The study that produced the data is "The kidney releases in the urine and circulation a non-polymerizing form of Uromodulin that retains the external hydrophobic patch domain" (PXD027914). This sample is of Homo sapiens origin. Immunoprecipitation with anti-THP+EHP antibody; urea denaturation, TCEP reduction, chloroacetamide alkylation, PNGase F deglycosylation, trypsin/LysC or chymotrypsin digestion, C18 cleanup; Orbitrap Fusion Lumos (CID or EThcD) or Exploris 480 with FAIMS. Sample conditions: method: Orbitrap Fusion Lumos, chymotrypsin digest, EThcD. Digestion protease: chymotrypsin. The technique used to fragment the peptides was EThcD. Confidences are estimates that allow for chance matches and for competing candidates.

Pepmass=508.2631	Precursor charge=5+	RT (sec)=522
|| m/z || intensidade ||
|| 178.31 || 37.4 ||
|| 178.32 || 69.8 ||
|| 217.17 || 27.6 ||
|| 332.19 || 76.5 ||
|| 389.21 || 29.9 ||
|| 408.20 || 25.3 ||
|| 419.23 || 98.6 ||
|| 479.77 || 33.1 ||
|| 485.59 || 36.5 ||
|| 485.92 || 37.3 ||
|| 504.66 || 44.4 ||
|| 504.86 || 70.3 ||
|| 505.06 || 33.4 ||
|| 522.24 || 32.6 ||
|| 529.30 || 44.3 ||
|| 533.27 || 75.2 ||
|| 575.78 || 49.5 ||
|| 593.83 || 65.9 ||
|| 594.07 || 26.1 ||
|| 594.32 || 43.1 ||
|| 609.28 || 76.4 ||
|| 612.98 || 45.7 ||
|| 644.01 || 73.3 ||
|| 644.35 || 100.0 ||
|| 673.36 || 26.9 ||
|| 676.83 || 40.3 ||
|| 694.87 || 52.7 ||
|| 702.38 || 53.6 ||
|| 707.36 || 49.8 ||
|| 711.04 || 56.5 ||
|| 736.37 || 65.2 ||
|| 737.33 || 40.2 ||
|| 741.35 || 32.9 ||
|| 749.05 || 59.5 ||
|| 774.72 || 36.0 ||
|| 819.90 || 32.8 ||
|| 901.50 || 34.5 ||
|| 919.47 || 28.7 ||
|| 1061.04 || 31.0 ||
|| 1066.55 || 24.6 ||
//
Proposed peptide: KADSSPVKAGVETTTPSKQSNNKY
Certainty: 99%
Chemical formula: C107H177N31O40 | Precursor error: +0.9 ppm | Share of listed intensity explained: 78% | Observed mass: 2536.279 Da | Order not fixed by the main ion series: K1-A2, S5-V7, K8-A9, P16-K18, K23-Y24
Annotated peaks:
644.35: c13++
419.23: c4
332.19: c3
609.28: z5
533.27: y9++
644.01: c19+++
504.86: parent-NH3^5
593.83: c12++
736.37: z21+++
749.05: c22+++
711.04: c21+++
702.38: c7
694.87: c14++
707.36: z20+++
575.78: z10++
612.98: z17+++
504.66: parent-H2O^5
529.30: c11++
676.83: z12++
737.33: z6
774.72: z22+++
901.50: c9
505.06: parent-NH3^5 iso1
479.77: c10++
741.35: z13++
522.24: z4
217.17: c2
408.20: z3